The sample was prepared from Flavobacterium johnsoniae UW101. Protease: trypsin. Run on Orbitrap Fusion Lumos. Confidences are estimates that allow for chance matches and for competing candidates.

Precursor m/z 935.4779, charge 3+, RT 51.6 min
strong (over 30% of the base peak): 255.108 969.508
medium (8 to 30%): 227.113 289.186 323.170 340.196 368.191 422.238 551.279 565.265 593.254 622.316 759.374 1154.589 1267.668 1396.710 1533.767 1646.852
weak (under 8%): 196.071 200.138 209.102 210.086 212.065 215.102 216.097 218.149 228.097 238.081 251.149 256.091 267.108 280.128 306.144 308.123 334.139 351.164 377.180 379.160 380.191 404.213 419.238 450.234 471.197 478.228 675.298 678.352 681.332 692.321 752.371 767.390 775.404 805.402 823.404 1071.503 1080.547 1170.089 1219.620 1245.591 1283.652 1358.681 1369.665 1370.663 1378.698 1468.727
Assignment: [Delta:H(2)C(2)]-NNIVDVTNYVLHELGQPLHAFDAAK - 70% / other - 30%
Peak labels: y2-H2O at 200.14; internal HA at 209.10; internal VD at 215.10; internal TN at 216.10; y2 at 218.15; a2 at 227.11; b2-NH3 at 238.08; internal LH at 251.15; b2 at 255.11; internal HE at 267.11; y3 at 289.19; internal AFD at 334.14; a3 at 340.20; b3-NH3 at 351.16; b3 at 368.19; internal NYV at 377.18; internal TNY at 379.16; y7++ at 380.19; y4 at 404.21; internal PLHA at 419.24; b4-NH3 at 450.23; internal HAFD at 471.20; internal VTNY at 478.23; y5 at 551.28; y6 at 622.32; internal PLHAFD at 681.33; y7 at 759.37; y14++ at 767.39; y9 at 969.51; y10-NH3 at 1080.55; y11 at 1154.59; y12 at 1267.67; y13-H2O at 1378.70; y13 at 1396.71; y14 at 1533.77; y15 at 1646.85